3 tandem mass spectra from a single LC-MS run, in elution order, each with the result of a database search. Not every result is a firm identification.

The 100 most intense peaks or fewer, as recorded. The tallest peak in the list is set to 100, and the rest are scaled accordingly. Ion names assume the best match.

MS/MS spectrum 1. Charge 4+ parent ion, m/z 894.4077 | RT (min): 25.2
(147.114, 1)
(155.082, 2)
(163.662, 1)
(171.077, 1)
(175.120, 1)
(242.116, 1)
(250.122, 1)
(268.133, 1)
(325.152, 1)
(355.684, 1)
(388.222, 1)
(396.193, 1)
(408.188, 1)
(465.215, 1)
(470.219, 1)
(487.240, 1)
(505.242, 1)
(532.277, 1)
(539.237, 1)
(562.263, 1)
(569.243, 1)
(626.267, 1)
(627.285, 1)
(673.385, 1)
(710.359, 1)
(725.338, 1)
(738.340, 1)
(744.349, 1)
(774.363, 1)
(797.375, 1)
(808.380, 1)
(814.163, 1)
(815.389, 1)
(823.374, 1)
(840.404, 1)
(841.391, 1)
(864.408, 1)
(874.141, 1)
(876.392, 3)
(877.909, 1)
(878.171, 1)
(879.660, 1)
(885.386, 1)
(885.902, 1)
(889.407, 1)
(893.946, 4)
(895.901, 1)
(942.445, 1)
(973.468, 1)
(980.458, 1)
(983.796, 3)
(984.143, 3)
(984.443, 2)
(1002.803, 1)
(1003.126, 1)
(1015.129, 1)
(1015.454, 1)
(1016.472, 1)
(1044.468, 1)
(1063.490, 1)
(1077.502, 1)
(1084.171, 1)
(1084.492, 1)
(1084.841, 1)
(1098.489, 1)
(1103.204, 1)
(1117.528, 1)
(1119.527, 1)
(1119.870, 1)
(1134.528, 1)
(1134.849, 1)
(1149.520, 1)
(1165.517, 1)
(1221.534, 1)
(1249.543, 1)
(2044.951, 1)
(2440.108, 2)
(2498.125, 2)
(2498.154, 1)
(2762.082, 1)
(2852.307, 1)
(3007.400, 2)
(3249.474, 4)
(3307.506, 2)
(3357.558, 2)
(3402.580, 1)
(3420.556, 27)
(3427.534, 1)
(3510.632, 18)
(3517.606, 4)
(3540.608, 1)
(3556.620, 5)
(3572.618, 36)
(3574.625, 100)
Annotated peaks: 3574.625 = prec+ | 3420.556 = y37+ | 3517.606 = y38+ | 983.796 = y32+++ | 2440.108 = b27-H2O+ | 2498.125 = y27+ | 3307.506 = y36+ | 155.082 = b2+ | 1077.502 = b12+ | 532.277 = y6+ | 1117.528 = y12+ | 2044.951 = y22+ | 1002.803 = y33+++ | 626.267 = b7+ | 1134.528 = b13+ | 808.380 = y18++ | 569.243 = b6+ | 2852.307 = y31+ | 505.242 = b6-CH4SO+ | 562.263 = b7-CH4SO+ | 1015.129 = b33+++ | 388.222 = y4+ | 242.116 = GAP[Oxidation] internal | 1084.171 = y35+++ | 268.133 = b3+ | 325.152 = b4+ | 973.468 = y10+ | 487.240 = y10++ | 980.458 = b21++ | 147.114 = y1+ | 250.122 = b3-H2O+ | 725.338 = y23+++ | 744.349 = y16++
Possible peptides: {"GPP[Oxidation]GPM[Oxidation]GPP[Oxidation]GLAGPP[Oxidation]GESGREGAP[Oxidation]GAEGSP[Oxidation]GRDGSP[Oxidation]GAK": "very low"}

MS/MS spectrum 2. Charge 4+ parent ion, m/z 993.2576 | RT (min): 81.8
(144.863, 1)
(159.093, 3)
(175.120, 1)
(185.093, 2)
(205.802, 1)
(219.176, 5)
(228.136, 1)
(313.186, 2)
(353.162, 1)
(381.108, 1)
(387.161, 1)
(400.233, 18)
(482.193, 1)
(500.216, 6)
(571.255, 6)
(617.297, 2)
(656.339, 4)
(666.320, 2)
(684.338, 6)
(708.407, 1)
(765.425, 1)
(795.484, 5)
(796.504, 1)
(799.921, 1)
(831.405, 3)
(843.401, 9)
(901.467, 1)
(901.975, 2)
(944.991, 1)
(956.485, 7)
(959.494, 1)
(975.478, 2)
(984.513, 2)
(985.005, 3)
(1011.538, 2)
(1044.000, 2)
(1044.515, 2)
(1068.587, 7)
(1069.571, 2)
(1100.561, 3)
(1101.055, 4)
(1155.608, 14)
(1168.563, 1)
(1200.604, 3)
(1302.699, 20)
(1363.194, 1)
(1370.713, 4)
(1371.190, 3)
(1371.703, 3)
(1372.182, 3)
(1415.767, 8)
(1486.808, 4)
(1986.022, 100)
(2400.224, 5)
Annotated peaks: 843.401 = y7+ | 956.485 = y8+ | 2400.224 = y21+ | 1101.055 = y19++ 13C | 1370.713 = y25++ | 1200.604 = y21++ | 1100.561 = y19++ | 1044.000 = y18++ | 617.297 = y5+ | 175.120 = y1+ | 1168.563 = y10+
Possible peptides: {"VDDGVASFVLNLPSGVTVLEFNVK[Methyl]TDAPDLPEENQAR": "very low", "VDDGVASFVLNLPSGVTVLE[Methyl]FNVKTDAPDLPEENQAR": "very low"}

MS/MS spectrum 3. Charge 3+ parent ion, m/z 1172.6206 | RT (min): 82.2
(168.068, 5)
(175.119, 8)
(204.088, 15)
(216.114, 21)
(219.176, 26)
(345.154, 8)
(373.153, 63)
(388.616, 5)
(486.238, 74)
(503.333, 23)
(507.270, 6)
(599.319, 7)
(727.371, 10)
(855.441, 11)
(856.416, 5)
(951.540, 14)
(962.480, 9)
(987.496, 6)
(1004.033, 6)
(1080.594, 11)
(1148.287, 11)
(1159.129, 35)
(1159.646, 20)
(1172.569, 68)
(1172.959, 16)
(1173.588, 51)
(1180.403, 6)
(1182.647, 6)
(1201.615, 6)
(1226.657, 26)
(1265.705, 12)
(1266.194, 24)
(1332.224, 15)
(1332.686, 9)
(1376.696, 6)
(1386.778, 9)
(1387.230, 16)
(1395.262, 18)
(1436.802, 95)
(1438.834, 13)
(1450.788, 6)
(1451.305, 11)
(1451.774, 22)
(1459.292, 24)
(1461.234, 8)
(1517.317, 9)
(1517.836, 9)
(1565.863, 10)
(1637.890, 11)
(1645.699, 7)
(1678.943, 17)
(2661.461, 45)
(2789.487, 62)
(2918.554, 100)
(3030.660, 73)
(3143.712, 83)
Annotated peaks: 1436.802 = y12+ | 3143.712 = y27+ | 486.238 = b3+ | 3030.660 = y26+ | 373.153 = b2+ | 2789.487 = y24+ | 2661.461 = y23+ | 1159.129 = y20++ | 1226.657 = y10+ | 1459.292 = y25++ | 503.333 = y4+ | 216.114 = a1+ | 1395.262 = y24++ | 1678.943 = y14+ | 951.540 = y8+ | 1265.705 = y22++ | 855.441 = b6+ | 727.371 = b5+ | 1565.863 = y13+ | 345.154 = a2+ | 175.119 = y1+ | 599.319 = b4+ | 1450.788 = y25-NH3++
Possible peptides: {"[Carbamidomethyl]-WELLQQMNVGTRPINLEPIFQGYIDSLKR": "medium"}

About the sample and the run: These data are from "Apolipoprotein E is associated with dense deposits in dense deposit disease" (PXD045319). Sample species: Homo sapiens. Experimental condition: material: laser-microdissected glomeruli (FFPE kidney biopsy); clinical group: dense deposit disease. The digest was prepared with trypsin.